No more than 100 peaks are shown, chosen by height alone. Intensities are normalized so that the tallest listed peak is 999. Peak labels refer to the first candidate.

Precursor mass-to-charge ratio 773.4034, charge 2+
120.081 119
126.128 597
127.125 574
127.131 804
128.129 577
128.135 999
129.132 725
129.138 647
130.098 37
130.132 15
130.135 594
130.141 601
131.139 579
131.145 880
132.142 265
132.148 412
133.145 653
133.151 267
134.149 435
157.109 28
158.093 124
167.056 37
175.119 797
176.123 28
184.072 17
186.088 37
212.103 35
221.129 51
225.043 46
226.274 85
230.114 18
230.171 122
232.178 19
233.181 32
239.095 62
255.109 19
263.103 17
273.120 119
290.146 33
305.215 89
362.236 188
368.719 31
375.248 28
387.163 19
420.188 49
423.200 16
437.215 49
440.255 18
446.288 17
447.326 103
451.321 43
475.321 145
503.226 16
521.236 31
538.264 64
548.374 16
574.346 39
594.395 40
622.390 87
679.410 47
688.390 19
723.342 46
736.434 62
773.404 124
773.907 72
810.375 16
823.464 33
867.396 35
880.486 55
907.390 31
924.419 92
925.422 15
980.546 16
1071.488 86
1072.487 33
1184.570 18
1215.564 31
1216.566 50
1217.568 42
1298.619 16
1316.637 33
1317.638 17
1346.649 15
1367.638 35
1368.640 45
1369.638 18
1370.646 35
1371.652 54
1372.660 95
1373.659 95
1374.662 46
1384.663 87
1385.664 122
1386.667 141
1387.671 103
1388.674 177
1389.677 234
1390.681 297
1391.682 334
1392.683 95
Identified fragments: 175.119: y1+; 290.146: y2+; 437.215: y3+; 538.264: y4+; 723.342: y6+; 810.375: y7+; 867.396: y8+; 924.419: y9+; 1071.488: y10+; 1184.570: y11+; 362.236: b1+; 475.321: b2+; 622.390: b3+; 679.410: b4+; 736.434: b5+; 823.464: b6+; 880.486: b7+; 157.109: y1-H2O+; 158.093: y1-NH3+; 273.120: y2-NH3+; 420.188: y3-NH3+; 521.236: y4-NH3+; 907.390: y9-NH3+; 447.326: a2+; 594.395: a3+; 773.404: prec++; 186.088: internal GQ; 212.103: internal QT-H2O; 230.114: internal QT; 263.103: internal FD; 120.081: imm. F; 305.215: cleaved tag; 126.128: reporter ion; 127.125: reporter ion; 127.131: reporter ion; 128.129: reporter ion; 128.135: reporter ion; 129.132: reporter ion; 129.138: reporter ion; 130.132: reporter ion; 130.135: reporter ion; 130.141: reporter ion; 131.139: reporter ion; 131.145: reporter ion; 132.142: reporter ion; 132.148: reporter ion; 133.145: reporter ion; 133.151: reporter ion; 134.149: reporter ion; 176.123: y1+ 13C; 773.907: prec++ 13C; 925.422: y9+ 13C; 1072.487: y10+ 13C
Possible peptides:
#1 [TMTpro]-GLFGGSGQTFDR (high)
Mods: a TMTpro tag on the N-terminus
Calculated monoisotopic mass: 1544.7908 Da
Bonds covered: 11 of 11
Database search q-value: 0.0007
Source protein: Syntaxin binding protein 5L (Stxbp5l, D3ZU84)
Order not shown by the fragments: none

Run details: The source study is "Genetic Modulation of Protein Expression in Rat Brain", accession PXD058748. The sample derives from Rattus norvegicus. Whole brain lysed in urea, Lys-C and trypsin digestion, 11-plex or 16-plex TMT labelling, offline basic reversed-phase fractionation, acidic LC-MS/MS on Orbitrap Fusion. Recorded for this sample: material: whole brain. Protease used: trypsin. The instrument was Orbitrap Fusion, and the fragmentation method was HCD.